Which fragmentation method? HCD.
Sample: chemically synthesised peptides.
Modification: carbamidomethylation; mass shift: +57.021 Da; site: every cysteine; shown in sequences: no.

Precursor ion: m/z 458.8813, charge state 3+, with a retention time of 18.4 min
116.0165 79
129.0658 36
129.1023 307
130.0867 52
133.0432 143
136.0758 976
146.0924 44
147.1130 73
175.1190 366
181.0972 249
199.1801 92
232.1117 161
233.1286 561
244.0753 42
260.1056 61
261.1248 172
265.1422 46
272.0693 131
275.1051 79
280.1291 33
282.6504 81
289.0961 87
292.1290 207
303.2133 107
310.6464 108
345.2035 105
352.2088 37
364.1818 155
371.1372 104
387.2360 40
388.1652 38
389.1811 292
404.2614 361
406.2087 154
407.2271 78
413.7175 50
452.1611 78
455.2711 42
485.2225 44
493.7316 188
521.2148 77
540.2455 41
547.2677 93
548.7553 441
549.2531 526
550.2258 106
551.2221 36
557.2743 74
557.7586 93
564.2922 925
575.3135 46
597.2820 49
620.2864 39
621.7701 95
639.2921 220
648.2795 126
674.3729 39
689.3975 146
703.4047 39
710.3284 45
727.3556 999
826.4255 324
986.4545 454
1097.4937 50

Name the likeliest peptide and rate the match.
  PYQCVYCTKR, 0.99

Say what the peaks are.
175.1190: y1+
303.2133: y2+
404.2614: y3+
564.2922: y4+
282.6504: y4++
727.3556: y5+
364.1818: y5++
826.4255: y6+
413.7175: y6++
986.4545: y7+
493.7316: y7++
557.7586: y8++
639.2921: y9++
261.1248: b2+
389.1811: b3+
648.2795: b5+
387.2360: y3-NH3+
547.2677: y4-NH3+
710.3284: y5-NH3+
485.2225: y7-NH3++
1097.4937: y8-NH3+
548.7553: y8-H2O++
549.2531: y8-NH3++
233.1286: a2+
620.2864: a5+
232.1117: int. CV-CO
260.1056: int. CV
289.0961: int. QC
292.1290: int. YQ
388.1652: int. QCV
452.1611: int. YQC
133.0432: immonium C(cam)
136.0758: immonium Y

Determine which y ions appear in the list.
y1, y2, y3, y4, y5, y6, y7, y8 and y9.

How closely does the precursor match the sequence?
Taking 458.8813 as the calculated m/z, the error equals 0.0 ppm.

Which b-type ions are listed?
b2, b3 and b5.